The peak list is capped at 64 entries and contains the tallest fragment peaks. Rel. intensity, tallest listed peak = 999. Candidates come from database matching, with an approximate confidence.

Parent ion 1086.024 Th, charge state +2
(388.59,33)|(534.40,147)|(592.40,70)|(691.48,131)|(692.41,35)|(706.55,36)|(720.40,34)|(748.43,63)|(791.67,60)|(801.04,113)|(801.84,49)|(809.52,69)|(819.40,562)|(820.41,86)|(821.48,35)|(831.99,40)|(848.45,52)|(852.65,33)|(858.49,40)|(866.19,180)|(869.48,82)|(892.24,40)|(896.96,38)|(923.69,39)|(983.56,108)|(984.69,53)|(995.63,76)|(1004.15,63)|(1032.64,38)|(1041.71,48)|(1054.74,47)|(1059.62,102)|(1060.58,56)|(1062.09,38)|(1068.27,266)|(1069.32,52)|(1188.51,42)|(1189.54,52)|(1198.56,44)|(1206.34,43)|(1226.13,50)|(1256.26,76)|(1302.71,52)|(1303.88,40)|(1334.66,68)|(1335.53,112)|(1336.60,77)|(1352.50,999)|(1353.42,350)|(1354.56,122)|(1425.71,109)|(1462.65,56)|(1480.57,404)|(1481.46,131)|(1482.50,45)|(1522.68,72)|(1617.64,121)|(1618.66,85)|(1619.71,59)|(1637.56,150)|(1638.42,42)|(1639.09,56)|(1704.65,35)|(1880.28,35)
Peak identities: 534.40 -> y5+; 869.48 -> y8+ +GYD; 983.56 -> y9+ +N; 1198.56 -> y11+ +SQ; 1352.50 -> y13+ +PG; 1480.57 -> y15+ +GA; 1617.64 -> y16+ +H; 809.52 -> y16++; 866.19 -> y17++ +L; 691.48 -> b6+; 748.43 -> b7+ +G; 819.40 -> b8+ +A; 1188.51 -> b12+; 1302.71 -> b13+ +N; 1522.68 -> b15+ +GY; 1637.56 -> b16+ +D; 1334.66 -> y13-H2O+; 1335.53 -> y13-NH3+; 1462.65 -> y15-H2O+; 720.40 -> a7+; 692.41 -> b6+ M+1; 820.41 -> b8+ M+1; 984.69 -> y9+ M+1; 1303.88 -> b13+ M+1; 1336.60 -> y13-NH3+ M+1; 1353.42 -> y13+ M+1; 1481.46 -> y15+ M+1; 1618.66 -> y16+ M+1; 1638.42 -> b16+ M+1
Best candidate: VIIDLHGAPGSQNGYDNSGQ[Deamidated]K (70%); alternatively VIIDLHGAPGSQNGYDN[Deamidated]SGQK (25%)
The doubt is over which residue is modified.
Protein's organism: Serendipita vermifera | Neutral mass: 2170.033 Da

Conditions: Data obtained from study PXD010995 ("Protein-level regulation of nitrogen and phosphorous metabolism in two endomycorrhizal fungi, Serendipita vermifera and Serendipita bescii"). The sample analysed here came from Serendipita vermifera MAFF 305830. Sample conditions: method: 2D LC-MS/MS, LTQ Orbitrap. Digestion protease: trypsin. MS2 resolution: low (0.5 m/z tolerance).